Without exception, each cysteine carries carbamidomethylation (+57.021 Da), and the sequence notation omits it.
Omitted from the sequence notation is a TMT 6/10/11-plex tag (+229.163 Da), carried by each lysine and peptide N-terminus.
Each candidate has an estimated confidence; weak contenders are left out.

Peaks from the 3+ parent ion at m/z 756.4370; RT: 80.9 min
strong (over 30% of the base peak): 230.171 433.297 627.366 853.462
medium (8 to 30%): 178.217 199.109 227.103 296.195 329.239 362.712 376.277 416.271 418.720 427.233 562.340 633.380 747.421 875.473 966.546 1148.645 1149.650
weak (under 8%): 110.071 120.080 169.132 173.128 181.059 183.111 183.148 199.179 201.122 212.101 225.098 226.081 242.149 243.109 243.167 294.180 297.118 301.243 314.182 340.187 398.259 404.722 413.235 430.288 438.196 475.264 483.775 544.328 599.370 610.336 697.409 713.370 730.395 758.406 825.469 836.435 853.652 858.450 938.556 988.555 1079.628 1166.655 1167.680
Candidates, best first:
1) VSPNPELLSLLQNAEGK: secure, 99%
PTMs: only the fixed ones | Formula: C95[13C]8H173N23[15N]2O31 | Monoisotopic mass: 2266.2938 Da | Intensity explained: 79% | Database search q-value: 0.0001 | Source protein: Synaptopodin-2 (Synpo2, Q91YE8)
Assigned peaks: {"int(LS-CO)": 173.13, "int(LS-H2O)": 183.11, "int(PE-CO)": 199.11, "int(LS)": 201.12, "int(PN)": 212.10, "int(PE)": 227.10, "whole tag": 230.17, "int(LQ)": 242.15, "int(QN)": 243.11, "a1": 301.24, "b1": 329.24, "int(PEL)": 340.19, "y1": 376.28, "b2-H2O": 398.26, "b2": 416.27, "int(LQNA)": 427.23, "y2": 433.30, "int(PNPE)": 438.20, "y3-H2O": 544.33, "y3": 562.34, "a4": 599.37, "b4-NH3": 610.34, "b4": 627.37, "y4": 633.38, "y5-NH3": 730.40, "y5": 747.42, "a6": 825.47, "b6-NH3": 836.44, "b6": 853.46, "y6-NH3": 858.45, "y6": 875.47, "a7": 938.56, "b7": 966.55, "y7": 988.56, "b8": 1079.63, "b9-H2O": 1148.65, "b9-H2O isotope": 1149.65, "b9": 1166.66}

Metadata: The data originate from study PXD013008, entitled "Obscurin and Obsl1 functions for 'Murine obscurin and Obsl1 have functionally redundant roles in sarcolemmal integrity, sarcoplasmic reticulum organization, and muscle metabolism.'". Source species: Mus musculus. Recorded for this sample: run type: fraction series; material: tibialis anterior muscle. Proteins were digested with trypsin. MS/MS on LTQ Orbitrap Elite, fragmentation by HCD.